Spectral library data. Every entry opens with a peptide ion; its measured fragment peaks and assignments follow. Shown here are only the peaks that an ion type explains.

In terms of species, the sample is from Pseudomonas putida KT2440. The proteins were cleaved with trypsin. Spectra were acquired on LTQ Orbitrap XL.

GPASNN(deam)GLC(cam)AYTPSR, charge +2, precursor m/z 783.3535
127.0868 39 a2
155.0814 67 b2
175.1190 6 y1
226.1181 33 b3
313.1512 11 b4
359.2032 100 y3
460.2526 62 y4
623.3079 19 y5
694.3500 13 y6
854.3790 54 y7
967.4774 5 y8
1024.4858 67 y9
1139.5114 75 y10
1253.5515 38 y11
1340.5885 48 y12
1411.6401 20 y13
Conf.: 0.99

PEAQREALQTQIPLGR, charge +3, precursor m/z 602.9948
175.1189 9 y1
199.1073 20 a2
221.6425 9 y4++
227.1021 17 b2
230.1135 9 internal QT
391.6918 14 b7++
442.2764 100 y4
448.2344 5 b8++
512.2641 17 b9++
553.7831 7 b10-H2O++
555.3627 22 y5
683.4220 11 y6
782.3809 9 b7
784.4633 28 y7
790.9418 36 y14++
855.4677 23 y15++
895.4614 22 b8
1023.5110 6 b9
Conf.: 0.99